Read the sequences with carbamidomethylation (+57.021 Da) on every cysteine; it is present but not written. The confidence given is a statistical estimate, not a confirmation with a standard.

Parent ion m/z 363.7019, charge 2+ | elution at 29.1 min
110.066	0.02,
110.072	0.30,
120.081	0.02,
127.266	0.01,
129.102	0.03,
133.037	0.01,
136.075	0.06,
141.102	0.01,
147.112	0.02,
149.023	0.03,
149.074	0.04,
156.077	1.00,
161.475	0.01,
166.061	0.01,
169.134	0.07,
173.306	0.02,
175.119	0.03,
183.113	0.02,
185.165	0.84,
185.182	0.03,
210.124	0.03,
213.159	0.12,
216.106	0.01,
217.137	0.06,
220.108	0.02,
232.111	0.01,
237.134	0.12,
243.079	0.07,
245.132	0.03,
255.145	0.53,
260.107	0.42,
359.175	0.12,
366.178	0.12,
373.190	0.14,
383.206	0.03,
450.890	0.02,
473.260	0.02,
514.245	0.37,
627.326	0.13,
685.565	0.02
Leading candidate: VLMQVH
Probability: 98%
Also possible: -
Calculated monoisotopic mass: 725.3894 Da
Bonds covered: 5 of 5
From protein: Mitochondrial adenyl nucleotide antiporter SLC25A25 (SLC25A25, Q6KCM7)
Position in protein: 212-217
Protein's organism: Homo sapiens
Measured neutral mass: 725.389 Da
Residues whose order the peaks leave open: none
What each peak is:
110.072: Imm-H
156.077: y1
185.165: a2
213.159: b2
217.137: int. LM-28
232.111: int. MQ-28
237.134: y2-18
245.132: int. LM
255.145: y2
260.107: int. MQ
359.175: int. MQV
366.178: y3-17
373.190: int. LMQ
383.206: y3
514.245: y4
627.326: y5

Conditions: The specimen is from Homo sapiens. The experiment used HCD for fragmentation.